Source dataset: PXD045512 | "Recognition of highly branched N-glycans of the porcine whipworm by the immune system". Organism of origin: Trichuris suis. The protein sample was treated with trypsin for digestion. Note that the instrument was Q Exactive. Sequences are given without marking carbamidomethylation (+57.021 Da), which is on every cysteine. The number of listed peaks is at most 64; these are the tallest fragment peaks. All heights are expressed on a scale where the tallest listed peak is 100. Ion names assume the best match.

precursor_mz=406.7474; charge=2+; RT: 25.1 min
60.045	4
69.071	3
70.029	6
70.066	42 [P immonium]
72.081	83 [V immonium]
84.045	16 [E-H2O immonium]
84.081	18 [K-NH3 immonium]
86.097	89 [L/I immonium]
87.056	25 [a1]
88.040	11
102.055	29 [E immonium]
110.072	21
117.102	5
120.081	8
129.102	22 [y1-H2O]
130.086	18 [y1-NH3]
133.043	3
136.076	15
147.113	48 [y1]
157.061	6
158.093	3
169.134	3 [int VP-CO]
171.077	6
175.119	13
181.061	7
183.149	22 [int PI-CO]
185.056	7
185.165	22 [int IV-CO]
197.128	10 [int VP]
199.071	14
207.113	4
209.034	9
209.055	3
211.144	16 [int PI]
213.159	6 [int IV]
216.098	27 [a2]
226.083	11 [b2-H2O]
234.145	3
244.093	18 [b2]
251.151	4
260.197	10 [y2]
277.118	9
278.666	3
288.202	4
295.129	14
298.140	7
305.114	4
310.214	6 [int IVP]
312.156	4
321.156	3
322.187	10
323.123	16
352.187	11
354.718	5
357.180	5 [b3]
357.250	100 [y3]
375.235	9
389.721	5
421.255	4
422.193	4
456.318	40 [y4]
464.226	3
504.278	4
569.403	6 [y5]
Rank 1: NEIVPIK
Estimated probability: 0.99
Close rivals: none in contention
Mods: none; Molecular formula: C37H65N9O11; Monoisotopic mass: 811.4804 Da; Precursor error: -0.1 ppm; Intensity explained: 71%; Cleavages seen: 5 of 6; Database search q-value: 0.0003; From protein: Acetyl-CoA C-acetyltransferase (M513_10372, A0A085NEL3); Location: 201-207; Protein's organism: Trichuris suis